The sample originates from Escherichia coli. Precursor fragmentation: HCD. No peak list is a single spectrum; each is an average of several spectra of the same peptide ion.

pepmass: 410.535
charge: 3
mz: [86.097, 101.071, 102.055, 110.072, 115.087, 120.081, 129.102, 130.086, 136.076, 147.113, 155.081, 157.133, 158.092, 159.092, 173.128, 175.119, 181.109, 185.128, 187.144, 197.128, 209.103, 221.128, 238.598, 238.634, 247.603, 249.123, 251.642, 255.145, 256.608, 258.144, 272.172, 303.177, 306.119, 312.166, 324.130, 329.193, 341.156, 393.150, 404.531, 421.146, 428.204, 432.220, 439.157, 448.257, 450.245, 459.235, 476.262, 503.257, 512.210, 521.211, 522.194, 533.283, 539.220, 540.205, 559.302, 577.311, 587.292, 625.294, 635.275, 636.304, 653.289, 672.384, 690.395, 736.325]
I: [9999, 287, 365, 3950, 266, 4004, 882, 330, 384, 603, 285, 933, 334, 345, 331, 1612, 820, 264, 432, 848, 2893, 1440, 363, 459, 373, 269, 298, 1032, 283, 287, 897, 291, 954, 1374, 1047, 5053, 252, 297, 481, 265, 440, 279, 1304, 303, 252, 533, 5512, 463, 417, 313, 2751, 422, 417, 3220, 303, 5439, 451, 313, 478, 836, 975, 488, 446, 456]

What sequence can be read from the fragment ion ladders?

The precursor is at m/z 410.535, its charge is 3+, and its neutral mass is 1228.583 Da.

y series from the C-terminal end, starting value H2O + H+ (19.018):
y1 175.119: +156.101 = R
y2 272.172: +97.053 = P
y3 329.193: +57.021 = G
y4 476.262: +147.069 = F
y5 577.311: +101.049 = T
y6 690.395: +113.084 = L/I
Intact peptide (MH+) less the final y ion: 539.20 = an open gap

b-ion ladder, read starting at the N-terminus, from a single proton (1.007):
b2 209.103: +208.096 = a mass that would fit A + H
b3 324.130: +115.027 = D
b4 439.157: +115.027 = a mass that would fit D
b5 540.205: +101.048 = T
b6 653.289: +113.084 = L/I

Combined: [208.096 Da]D[115.027 Da]TLTFGPR. These steps give only the mass of each gap. Any L could be I.

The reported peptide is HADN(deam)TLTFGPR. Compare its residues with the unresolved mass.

Gap 208.096 -> HA (208.096)
Gap 115.027 -> N(deam) (115.027)
Peptide mass: 1228.584 Da (calculated).

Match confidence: secure, 99%
Peak labels:
  86.097 imm. L/I
  110.072 imm. H
  120.081 imm. F
  155.081 int GP
  158.092 y1-NH3
  175.119 y1
  181.109 a2
  209.103 b2
  221.128 int TF-CO
  238.634 y4^2+
  249.123 int TF
  255.145 y2-NH3
  272.172 y2
  306.119 b3-H2O
  312.166 y3-NH3
  324.130 b3
  329.193 y3
  404.531 precursor-H2O^3+
  421.146 b4-H2O
  439.157 b4
  459.235 y4-NH3
  476.262 y4
  512.210 a5
  522.194 b5-H2O
  540.205 b5
  559.302 y5-H2O
  577.311 y5
  625.294 a6
  635.275 b6-H2O
  653.289 b6
  672.384 y6-H2O
  690.395 y6
  736.325 b7-H2O